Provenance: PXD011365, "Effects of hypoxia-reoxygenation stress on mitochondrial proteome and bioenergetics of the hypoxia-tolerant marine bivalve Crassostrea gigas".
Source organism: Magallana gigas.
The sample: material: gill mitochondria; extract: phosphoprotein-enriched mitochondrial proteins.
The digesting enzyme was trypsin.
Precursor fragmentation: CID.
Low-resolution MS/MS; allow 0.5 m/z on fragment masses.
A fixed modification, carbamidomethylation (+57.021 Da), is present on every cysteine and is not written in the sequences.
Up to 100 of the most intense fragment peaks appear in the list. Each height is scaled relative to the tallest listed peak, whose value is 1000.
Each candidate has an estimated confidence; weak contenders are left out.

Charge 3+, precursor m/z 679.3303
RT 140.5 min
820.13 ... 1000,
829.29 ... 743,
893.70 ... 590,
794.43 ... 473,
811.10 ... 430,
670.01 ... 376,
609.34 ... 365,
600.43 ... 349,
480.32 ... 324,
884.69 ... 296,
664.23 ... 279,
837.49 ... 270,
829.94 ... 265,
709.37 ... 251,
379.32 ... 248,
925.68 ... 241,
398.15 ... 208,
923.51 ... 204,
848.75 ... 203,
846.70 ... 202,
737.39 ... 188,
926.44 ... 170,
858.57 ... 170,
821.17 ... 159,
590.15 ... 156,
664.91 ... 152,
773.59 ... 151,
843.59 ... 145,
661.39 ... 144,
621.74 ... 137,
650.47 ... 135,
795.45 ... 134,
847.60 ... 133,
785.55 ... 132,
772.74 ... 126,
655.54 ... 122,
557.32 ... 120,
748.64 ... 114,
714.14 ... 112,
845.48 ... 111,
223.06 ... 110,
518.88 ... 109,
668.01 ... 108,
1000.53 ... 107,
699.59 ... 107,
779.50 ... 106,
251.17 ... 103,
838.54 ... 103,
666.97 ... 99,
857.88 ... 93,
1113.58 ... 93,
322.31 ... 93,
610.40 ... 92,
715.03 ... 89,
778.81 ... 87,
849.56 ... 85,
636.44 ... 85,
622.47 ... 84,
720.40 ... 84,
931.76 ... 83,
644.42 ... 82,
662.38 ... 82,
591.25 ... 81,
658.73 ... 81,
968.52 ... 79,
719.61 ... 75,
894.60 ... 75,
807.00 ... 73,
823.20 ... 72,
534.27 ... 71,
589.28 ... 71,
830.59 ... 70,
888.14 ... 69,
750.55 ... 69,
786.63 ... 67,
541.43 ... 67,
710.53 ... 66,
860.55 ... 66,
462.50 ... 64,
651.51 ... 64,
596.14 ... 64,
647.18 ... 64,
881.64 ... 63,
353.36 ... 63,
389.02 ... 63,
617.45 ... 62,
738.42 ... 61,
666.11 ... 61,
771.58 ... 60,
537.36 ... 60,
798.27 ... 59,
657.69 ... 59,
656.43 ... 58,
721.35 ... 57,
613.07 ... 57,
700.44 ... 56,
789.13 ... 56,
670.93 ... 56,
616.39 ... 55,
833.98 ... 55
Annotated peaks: a2 = 223.06, b2 = 251.17, y2 = 322.31, y3 = 379.32, b3 = 398.15, y9++ = 462.50, y4 = 480.32, y10++ = 518.88, b9++ = 557.32, y11++ = 600.43, y5 = 609.34, y5 isotope = 610.40, b11++ = 650.47, b12-H2O++ = 670.01, b6 = 709.37, b6 isotope = 710.53, y7-NH3 = 720.40, y7 = 737.39, y7 isotope = 738.42, y14++ = 771.58, y8 = 794.43, y8 isotope = 795.45, y15-H2O++ = 811.10, y15++ = 820.13, b15++ = 829.29, b7 = 837.49, b7 isotope = 838.54, b16++ = 857.88, y16++ = 893.70, y9 = 923.51, b17++ = 931.76, b8 = 1000.53, b9 = 1113.58
Ranked matches:
* SYFPTLQYLEGGAETGFR (prob. 0.99)
Formula: C94H134N22O29
Calculated monoisotopic mass: 2034.9687 Da
Precursor mass error: +0.2 ppm
Bond coverage: 14 of 17
Neutral mass: 2034.969 Da
Order not shown by the fragments: S1-Y2, T5-L6, G12-A13